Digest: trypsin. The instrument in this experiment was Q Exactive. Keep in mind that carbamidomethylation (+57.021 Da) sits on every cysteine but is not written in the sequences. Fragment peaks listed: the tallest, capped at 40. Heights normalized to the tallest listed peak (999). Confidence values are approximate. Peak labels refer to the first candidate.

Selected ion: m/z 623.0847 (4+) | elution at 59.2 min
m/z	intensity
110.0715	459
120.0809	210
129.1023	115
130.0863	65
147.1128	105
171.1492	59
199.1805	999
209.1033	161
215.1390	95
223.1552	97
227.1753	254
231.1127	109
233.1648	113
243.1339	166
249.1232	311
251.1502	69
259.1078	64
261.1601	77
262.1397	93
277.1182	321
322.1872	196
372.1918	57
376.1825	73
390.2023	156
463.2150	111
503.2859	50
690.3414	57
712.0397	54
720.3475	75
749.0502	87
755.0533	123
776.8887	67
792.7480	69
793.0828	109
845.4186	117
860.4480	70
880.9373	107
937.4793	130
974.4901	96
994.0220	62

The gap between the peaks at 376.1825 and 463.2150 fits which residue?
The observed gap, 87.0325, agrees with the residue mass of serine (S), 87.0320.

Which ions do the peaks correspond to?
immonium H: 110.0715
immonium F: 120.0809
y1-H2O: 129.1023
y1-NH3: 130.0863
y1: 147.1128
a2: 199.1805
int(AH): 209.1033
int(IE-CO): 215.1390
int(HI-CO): 223.1552
b2: 227.1753
int(FI-CO): 233.1648
int(IE): 243.1339
int(EF-CO): 249.1232
int(HI): 251.1502
int(EF-H2O): 259.1078
int(FI): 261.1601
y2: 262.1397
int(EF): 277.1182
int(LAH): 322.1872
int(IEF-H2O): 372.1918
y3: 376.1825
int(IEF): 390.2023
y4: 463.2150
b4: 503.2859
y6: 690.3414
y19+++: 712.0397
y13++: 720.3475
y20+++: 755.0533
y14++: 776.8887
y21+++: 792.7480
y21+++ M+1: 793.0828
y15++: 845.4186
y8: 860.4480
y16++: 880.9373
y17++: 937.4793
y9: 974.4901
y18++: 994.0220

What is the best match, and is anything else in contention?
{"IIEFILAHIAQEHNGLNLSNDK": 0.99}

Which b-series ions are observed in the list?
b2 and b4.

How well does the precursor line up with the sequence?
The deviation from the calculated m/z of 623.0841 is +0.9 ppm.

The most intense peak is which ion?
At m/z 199.1805: a2, corresponding to the first 2 residues (II), charge 1+, minus CO.

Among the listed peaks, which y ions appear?
y1, y2, y3, y4, y6, y8, y9, y13, y14, y15, y16, y17, y18, y19, y20 and y21.